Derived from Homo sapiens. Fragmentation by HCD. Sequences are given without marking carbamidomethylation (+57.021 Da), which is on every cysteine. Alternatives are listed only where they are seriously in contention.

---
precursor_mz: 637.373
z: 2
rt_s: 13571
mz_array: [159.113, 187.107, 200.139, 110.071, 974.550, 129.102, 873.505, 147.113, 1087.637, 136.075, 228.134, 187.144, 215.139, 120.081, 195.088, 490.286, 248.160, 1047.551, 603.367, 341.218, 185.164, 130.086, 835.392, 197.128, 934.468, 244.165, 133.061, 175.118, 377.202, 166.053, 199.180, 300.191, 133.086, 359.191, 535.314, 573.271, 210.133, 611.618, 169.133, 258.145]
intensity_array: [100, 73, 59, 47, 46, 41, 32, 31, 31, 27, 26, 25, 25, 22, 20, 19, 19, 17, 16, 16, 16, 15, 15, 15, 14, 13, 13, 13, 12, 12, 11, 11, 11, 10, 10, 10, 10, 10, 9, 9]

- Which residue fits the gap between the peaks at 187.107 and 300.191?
  The observed gap, 113.084, agrees with the residue mass of leucine or isoleucine (L/I), 113.084.

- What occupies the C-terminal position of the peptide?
  Lysine (K)

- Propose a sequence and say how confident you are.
  SVLTGNVIIETK
Posterior probability: 99%

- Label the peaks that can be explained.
  159.113 -> a2+ | 187.107 -> b2+ | 974.550 -> y9+ | 129.102 -> y1-H2O+ | 873.505 -> y8+ | 147.113 -> y1+ | 1087.637 -> y10+ | 187.144 -> int(LT-CO) | 215.139 -> int(LT) | 490.286 -> y4+ | 248.160 -> y2+ | 603.367 -> y5+ | 130.086 -> y1-NH3+ | 197.128 -> int(LT-H2O) | 377.202 -> y3+ | 300.191 -> b3+ | 359.191 -> y3-H2O+ | 535.314 -> y10-H2O++